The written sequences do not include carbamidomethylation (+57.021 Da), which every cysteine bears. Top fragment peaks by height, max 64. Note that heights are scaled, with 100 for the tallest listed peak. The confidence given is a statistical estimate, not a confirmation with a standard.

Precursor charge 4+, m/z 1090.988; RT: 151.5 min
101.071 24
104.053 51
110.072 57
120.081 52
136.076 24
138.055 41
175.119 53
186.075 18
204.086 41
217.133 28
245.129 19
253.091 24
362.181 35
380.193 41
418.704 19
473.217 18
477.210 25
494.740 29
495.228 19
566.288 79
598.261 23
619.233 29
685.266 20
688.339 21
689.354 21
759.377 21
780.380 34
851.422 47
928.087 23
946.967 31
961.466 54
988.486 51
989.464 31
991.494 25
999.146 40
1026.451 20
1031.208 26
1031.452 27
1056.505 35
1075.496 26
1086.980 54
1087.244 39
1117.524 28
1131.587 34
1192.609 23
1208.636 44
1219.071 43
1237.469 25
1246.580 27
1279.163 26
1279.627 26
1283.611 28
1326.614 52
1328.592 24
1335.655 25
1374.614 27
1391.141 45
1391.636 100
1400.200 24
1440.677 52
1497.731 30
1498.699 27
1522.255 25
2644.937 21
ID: ELHDMFM(+15.99)DMAMLVESQGEMIDRIEYNVEHAVDYVER
Posterior probability: 45%
Not ruled out: ELHDMFMDM(+15.99)AMLVESQGEMIDRIEYNVEHAVDYVER (confidence 25%); ELHDM(+15.99)FMDMAMLVESQGEMIDRIEYNVEHAVDYVER (confidence 15%)
Organism: Mus musculus | Observed mass: 4359.923 Da
Identified fragments (best match): 1391.64 y23(2+)+i, 566.29 y4, 110.07 immonium H, 175.12 y1, 120.08 immonium F, 1326.61 y22(2+), 1440.68 y24(2+), 988.49 y8, 104.05 immonium M, 851.42 y7, 1391.14 y23(2+), 1219.07 y20(2+), 380.19 b3, 362.18 b3-H2O, 780.38 y6, 494.74 y8(2+), 619.23 b10(2+), 1117.52 y9, 1237.47 b10, 477.21 b4-H2O, 253.09 internal HD, 136.08 immonium Y, 101.07 immonium Q, 245.13 internal ML

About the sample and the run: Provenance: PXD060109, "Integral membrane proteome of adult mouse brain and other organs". Source organism: Mus musculus. Conditions of this sample: genotype: wild type; material: forebrain; extract: integral membrane fraction (carbonate-extracted); time: adult. Proteolysis was carried out with trypsin.